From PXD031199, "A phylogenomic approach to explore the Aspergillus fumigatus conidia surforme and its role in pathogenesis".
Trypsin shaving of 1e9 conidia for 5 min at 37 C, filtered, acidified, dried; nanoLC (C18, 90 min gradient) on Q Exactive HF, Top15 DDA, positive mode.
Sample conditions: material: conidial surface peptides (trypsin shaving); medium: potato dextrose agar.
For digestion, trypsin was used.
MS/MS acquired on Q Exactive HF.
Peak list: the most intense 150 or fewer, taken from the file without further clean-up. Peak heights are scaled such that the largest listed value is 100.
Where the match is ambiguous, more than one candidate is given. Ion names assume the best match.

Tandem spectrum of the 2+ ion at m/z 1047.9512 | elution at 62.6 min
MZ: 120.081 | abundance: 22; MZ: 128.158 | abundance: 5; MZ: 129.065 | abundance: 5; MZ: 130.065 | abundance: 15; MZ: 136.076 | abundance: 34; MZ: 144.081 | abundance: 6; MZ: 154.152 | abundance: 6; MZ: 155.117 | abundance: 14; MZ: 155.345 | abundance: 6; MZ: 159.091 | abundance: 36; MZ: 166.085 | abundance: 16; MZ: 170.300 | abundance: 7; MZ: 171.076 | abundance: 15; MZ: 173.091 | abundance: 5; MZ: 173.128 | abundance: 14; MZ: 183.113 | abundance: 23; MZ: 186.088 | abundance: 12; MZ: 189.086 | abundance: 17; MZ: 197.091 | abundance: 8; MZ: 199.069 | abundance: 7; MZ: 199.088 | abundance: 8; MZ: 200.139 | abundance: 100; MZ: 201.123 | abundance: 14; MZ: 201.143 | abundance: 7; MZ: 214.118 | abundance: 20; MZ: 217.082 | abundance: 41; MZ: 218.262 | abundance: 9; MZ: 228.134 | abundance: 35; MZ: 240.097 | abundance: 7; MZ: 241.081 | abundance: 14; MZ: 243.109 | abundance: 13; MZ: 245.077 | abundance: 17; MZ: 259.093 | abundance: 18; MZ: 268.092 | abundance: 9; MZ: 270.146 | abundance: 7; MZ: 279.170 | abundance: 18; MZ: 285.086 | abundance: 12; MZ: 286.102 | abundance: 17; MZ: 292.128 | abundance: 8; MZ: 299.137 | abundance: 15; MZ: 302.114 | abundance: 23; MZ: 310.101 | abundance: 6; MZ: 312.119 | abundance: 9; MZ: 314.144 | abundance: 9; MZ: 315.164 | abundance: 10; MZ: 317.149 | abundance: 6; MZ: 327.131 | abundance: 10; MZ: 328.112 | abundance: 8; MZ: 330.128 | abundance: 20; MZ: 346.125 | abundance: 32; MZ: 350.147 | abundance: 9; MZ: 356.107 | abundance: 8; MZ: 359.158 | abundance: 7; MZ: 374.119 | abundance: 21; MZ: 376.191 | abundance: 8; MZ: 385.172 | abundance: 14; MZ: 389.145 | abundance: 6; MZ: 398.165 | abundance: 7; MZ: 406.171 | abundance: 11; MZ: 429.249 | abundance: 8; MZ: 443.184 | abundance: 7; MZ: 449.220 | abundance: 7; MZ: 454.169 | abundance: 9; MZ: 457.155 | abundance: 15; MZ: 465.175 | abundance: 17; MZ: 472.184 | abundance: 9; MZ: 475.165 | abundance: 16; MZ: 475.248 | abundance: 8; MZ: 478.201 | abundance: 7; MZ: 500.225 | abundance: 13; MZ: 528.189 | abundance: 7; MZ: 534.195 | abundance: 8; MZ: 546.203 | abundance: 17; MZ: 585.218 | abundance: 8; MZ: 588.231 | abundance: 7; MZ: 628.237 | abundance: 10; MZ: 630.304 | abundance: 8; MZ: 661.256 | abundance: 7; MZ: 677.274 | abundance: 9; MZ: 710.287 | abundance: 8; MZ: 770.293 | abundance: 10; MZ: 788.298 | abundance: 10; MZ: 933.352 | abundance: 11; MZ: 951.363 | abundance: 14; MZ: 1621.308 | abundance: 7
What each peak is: 166.085: y1 +F, 279.170: y2 +L, 217.082: b2 +TD, 346.125: b3 +E, 475.165: b4 +E, 546.203: b5 +A, 788.298: b8 +GGQ, 951.363: b9 +Y, 376.191: y3-NH3, 475.248: y4-NH3, 199.069: b2-H2O, 328.112: b3-H2O, 457.155: b4-H2O, 528.189: b5-H2O, 585.218: b6-H2O, 770.293: b8-H2O, 933.352: b9-H2O, 189.086: a2, 186.088: internal AGG, 243.109: internal GGQ, 312.119: internal EEA-H2O, 314.144: internal AGGQ, 315.164: internal TVN, 330.128: internal EEA, 356.107: internal DEE-H2O, 374.119: internal DEE, 389.145: internal WDS, 406.171: internal GGQY, 465.175: internal YWD, 628.237: internal YYWD, 120.081: Imm-F, 136.076: Imm-Y, 159.091: Imm-W
Proposed peptides: {"TDEEAGGQYYWDSTVNLF": 0.90}
Elemental formula: C94H127N21O34 | Monoisotopic mass: 2093.8854 Da | Mass error: +1.2 ppm | Bond coverage: 8 of 17 | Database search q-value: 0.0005 | Source protein: chitinase (AFUA_3G07160, A4D9F7) | Location: 360-377 | Neutral mass: 2093.888 Da | Specificity: one end was not made by the enzyme | Order not shown by the fragments: T1-D2, G6-Q8, Y10-N16